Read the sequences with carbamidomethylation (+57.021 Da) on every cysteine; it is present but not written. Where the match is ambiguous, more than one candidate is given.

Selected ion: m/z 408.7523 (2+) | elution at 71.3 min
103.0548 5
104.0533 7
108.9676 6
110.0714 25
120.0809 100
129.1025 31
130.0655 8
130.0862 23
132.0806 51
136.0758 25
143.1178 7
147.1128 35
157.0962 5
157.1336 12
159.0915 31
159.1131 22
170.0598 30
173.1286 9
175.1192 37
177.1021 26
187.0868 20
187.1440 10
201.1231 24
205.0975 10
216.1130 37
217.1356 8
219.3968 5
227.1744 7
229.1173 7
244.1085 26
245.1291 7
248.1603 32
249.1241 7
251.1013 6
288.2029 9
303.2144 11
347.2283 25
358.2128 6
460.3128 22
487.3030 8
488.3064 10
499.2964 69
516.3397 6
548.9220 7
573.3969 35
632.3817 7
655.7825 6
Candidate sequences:
- GWILVTK, probability 99%
Formula: C40H65N9O9 | Calculated monoisotopic mass: 815.4905 Da | Mass error: -0.6 ppm | Matched intensity: 32% | Measured neutral mass: 815.490 Da
Annotated peaks:
a2: 216.1130
y5: 573.3969
y1: 147.1128
y2: 248.1603
y1-H2O: 129.1025
Imm-W: 159.0915
b2: 244.1085
y3: 347.2283
y1-NH3: 130.0862
y4: 460.3128

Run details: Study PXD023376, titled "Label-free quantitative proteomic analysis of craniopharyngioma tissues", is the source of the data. The analysed material came from Homo sapiens. Sample details: material: tumor tissue; clinical group: adamantinomatous craniopharyngioma. Digestion of the proteins employed trypsin. Instrument and fragmentation method: Q Exactive Plus, HCD.